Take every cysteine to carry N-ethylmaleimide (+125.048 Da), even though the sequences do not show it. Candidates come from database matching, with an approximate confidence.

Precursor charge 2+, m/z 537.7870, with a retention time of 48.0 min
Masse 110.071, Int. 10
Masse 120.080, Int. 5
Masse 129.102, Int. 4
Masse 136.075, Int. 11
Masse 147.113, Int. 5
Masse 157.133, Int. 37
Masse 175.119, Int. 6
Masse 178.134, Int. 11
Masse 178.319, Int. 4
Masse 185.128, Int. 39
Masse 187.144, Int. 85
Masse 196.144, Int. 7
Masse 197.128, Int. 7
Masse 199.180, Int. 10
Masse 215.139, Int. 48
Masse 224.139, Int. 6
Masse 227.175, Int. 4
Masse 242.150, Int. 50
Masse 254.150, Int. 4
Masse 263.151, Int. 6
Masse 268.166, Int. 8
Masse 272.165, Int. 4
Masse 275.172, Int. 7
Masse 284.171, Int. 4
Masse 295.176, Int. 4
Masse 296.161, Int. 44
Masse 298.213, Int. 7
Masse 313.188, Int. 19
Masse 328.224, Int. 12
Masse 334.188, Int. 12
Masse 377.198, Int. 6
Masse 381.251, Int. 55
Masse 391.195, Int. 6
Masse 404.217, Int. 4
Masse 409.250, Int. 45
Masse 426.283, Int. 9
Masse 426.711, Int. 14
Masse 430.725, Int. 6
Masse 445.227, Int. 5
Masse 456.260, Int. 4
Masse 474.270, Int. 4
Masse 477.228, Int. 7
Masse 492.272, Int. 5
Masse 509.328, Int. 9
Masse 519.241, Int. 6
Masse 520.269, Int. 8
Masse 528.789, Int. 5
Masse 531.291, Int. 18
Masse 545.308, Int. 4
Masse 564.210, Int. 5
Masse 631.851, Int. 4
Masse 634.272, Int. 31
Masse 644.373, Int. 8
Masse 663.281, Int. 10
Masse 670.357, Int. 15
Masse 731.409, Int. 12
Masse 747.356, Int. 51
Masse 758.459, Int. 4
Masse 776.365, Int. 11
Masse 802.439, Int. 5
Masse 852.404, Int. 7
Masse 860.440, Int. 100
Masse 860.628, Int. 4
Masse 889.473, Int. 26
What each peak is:
y1 +K 147.11
y3 +AG 275.17
y4 +E 404.22
y5 +D 519.24
y6 +D 634.27
y7 +L 747.36
y8 +L 860.44
y8^2 430.73
b2 +TL 215.14
b3 +L 328.22
y1-H2O 129.10
b2-H2O 197.13
a2 187.14
parent-H2O^2 528.79
Shortlist:
#1 TLLLDDEAGK 0.99
Modified residues: none
Formula: C46H79N11O18
Matched intensity: 37%
Cleavages seen: 7 of 9

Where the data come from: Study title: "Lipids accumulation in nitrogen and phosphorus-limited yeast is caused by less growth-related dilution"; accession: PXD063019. Species in the dataset: Yarrowia lipolytica and Rhodotorula toruloides. The sample: strain: IFO0880; material: cells; method: label-free data-dependent acquisition, Orbitrap Fusion Lumos. Proteins were proteolysed with trypsin. Fragmented by HCD.